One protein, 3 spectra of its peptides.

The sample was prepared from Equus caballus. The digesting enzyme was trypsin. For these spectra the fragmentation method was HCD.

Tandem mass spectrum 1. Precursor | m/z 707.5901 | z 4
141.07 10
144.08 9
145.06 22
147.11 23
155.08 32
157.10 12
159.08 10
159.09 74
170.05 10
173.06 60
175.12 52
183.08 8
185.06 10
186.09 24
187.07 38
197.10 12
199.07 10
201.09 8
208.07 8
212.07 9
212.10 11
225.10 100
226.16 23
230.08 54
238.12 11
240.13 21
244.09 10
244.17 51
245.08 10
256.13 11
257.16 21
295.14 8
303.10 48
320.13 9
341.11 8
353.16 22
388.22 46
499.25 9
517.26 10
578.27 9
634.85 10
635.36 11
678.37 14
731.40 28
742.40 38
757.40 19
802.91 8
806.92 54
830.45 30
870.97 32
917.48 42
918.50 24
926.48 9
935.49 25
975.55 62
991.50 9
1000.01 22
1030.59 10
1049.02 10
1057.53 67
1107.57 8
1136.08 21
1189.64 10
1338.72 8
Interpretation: DGGEAGAGVDEEKEQSHRPFLMLQAR (0.99)
Labelled peaks: 145.06 (a2), 173.06 (b2), 175.12 (y1), 186.09 (internal GAG), 212.07 (b3-H2O), 230.08 (b3), 244.09 (internal GGE), 341.11 (b4-H2O), 353.16 (internal QSH), 634.85 (y10 2+), 678.37 (y11 2+), 742.40 (y12 2+), 806.92 (y13 2+), 870.97 (y14 2+), 935.49 (y15 2+), 975.55 (y8), 991.50 (y16-NH3 2+), 1000.01 (y16 2+), 1049.02 (y17-NH3 2+), 1057.53 (y17 2+), 1338.72 (y11-NH3)

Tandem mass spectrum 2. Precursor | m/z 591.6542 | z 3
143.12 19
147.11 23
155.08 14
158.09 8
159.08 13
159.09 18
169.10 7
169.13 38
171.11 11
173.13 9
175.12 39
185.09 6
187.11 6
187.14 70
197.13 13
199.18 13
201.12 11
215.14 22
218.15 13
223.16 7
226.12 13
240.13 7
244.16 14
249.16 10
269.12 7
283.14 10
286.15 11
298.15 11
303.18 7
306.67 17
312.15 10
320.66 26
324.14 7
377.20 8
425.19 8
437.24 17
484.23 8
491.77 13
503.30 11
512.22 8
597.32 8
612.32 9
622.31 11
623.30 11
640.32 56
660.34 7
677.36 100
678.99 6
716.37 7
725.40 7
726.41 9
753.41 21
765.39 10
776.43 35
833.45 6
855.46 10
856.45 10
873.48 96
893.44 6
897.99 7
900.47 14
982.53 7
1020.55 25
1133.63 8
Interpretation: KSTWHIFPVSSSIQR (0.99)
Labelled peaks: 158.09 (y1-NH3), 169.10 (internal VS-H2O), 169.13 (internal PV-CO), 173.13 (internal SI-CO), 175.12 (y1), 187.11 (internal VS), 197.13 (internal PV), 201.12 (internal SI), 286.15 (y2-NH3), 303.18 (y2), 312.15 (b5-NH3 2+), 320.66 (b5 2+), 324.14 (internal WH), 377.20 (b6 2+), 425.19 (internal TWH), 437.24 (y8 2+), 503.30 (y4), 512.22 (internal STWH), 612.32 (a5), 622.31 (b5-H2O), 640.32 (b5), 660.34 (y6-NH3), 677.36 (y6), 725.40 (a6), 753.41 (b6), 776.43 (y7), 855.46 (y8-H2O), 856.45 (y8-NH3), 873.48 (y8), 900.47 (b7), 1020.55 (y9), 1133.63 (y10)

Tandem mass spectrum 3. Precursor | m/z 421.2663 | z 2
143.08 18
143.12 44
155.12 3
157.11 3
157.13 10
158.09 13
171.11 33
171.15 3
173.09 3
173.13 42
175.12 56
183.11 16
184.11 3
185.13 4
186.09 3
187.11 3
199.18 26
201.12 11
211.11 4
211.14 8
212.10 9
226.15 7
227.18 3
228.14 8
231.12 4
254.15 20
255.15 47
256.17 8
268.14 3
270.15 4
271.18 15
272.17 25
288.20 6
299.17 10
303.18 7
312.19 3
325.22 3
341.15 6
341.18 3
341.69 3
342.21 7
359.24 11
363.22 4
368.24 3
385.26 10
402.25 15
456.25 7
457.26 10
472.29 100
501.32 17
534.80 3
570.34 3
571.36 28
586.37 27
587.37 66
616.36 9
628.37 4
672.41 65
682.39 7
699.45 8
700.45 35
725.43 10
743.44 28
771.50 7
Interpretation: AALLNAIR (0.95)
Labelled peaks: 143.08 (b2), 157.11 (y1-H2O), 158.09 (y1-NH3), 175.12 (y1), 256.17 (b3), 271.18 (y2-NH3), 288.20 (y2), 342.21 (y3-NH3), 359.24 (y3), 456.25 (y4-NH3), 586.37 (y5), 699.45 (y6)

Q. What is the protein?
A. Inhibin beta A chain (INHBA, P55102).

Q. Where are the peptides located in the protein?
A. AALLNAIR (81-88), KSTWHIFPVSSSIQR (215-229), DGGEAGAGVDEEKEQSHRPFLMLQAR (273-298).

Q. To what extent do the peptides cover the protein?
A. Of 426 residues, they cover 49 (12%).